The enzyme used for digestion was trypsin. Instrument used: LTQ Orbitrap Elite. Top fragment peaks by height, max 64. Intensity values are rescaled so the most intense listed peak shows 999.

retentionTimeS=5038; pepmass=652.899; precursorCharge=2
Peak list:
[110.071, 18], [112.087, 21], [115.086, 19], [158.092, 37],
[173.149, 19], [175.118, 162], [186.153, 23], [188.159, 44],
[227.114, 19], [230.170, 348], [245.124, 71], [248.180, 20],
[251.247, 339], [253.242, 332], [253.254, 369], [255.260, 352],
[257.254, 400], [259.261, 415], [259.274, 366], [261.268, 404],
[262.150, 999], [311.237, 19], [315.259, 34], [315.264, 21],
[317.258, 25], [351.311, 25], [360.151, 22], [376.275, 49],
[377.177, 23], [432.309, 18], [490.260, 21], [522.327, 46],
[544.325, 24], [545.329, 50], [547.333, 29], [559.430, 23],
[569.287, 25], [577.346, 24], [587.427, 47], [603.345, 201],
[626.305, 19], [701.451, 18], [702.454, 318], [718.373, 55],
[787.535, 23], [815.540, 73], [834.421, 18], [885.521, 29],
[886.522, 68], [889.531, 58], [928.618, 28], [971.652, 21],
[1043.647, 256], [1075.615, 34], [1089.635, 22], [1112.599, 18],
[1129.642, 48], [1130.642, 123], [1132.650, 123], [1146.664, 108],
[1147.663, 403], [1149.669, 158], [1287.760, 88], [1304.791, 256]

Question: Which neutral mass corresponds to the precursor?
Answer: It comes to 1303.783 Da, via (m/z − 1.00728) × 2.

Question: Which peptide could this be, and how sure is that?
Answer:
  [TMT6plex]-K[TMT6plex]DILN[Deamidated]SR (very high)

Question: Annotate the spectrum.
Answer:
- 175.118: y1
- 262.150: y2
- 377.177: y3
- 490.260: y4
- 603.345: y5
- 718.373: y6
- 587.427: b1
- 702.454: b2
- 815.540: b3
- 928.618: b4
- 1043.647: b5
- 522.327: b5^2
- 158.092: y1-17
- 245.124: y2-17
- 360.151: y3-17
- 559.430: a1
- 787.535: a3
- 1304.791: precursor
- 112.087: immonium R-17
- 230.170: tag ion